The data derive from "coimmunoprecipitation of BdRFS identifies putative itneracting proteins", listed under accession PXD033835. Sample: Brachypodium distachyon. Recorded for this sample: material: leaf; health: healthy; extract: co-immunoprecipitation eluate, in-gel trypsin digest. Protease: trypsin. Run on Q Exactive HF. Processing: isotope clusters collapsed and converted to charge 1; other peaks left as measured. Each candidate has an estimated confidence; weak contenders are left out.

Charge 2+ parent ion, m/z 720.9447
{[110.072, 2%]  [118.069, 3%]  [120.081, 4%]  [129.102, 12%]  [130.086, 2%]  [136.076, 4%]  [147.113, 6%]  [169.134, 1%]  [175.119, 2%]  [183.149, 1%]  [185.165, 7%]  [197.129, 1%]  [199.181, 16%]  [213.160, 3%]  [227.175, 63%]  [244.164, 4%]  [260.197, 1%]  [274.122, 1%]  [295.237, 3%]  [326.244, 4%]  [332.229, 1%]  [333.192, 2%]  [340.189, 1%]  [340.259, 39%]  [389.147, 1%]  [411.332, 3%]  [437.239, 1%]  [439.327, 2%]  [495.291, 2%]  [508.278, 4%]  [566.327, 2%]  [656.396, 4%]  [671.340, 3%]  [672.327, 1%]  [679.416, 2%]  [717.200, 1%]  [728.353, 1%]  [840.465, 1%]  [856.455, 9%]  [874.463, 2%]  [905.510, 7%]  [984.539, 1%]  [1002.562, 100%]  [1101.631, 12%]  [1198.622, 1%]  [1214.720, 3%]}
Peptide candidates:
1. LLIVPPELAYGKK: 99%
Modified residues: none | Formula: C70H117N15O17 | Calculated mass: 1439.8752 Da | Error: -0.2 ppm | Bonds covered: 9 of 12 | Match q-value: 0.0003 | From protein: peptidylprolyl isomerase (BRADI_1g54970v3, A0A0Q3NSR7) | Residues: 172-184 | Taxon: Brachypodium distachyon | Order taken from the database: P6-E7, G11-K12
Marked peaks: y9 1002.562 | b2 227.175 | b3 340.259 | a2 199.181 | y10 1101.631 | y1-18 129.102 | IV-28 internal 185.165 | y8 905.510 | y1 147.113 | PPELA internal 508.278 | LIV internal 326.244 | imm. Y 136.076 | IV internal 213.160 | y11 1214.720 | a4 411.332 | PPELAY internal 671.340 | y1-17 130.086 | y4 495.291 | y5 566.327 | b4 439.327 | y6 679.416 | PPEL internal 437.239 | VP-28 internal 169.134 | VP internal 197.129 | y3 332.229 | PEL internal 340.189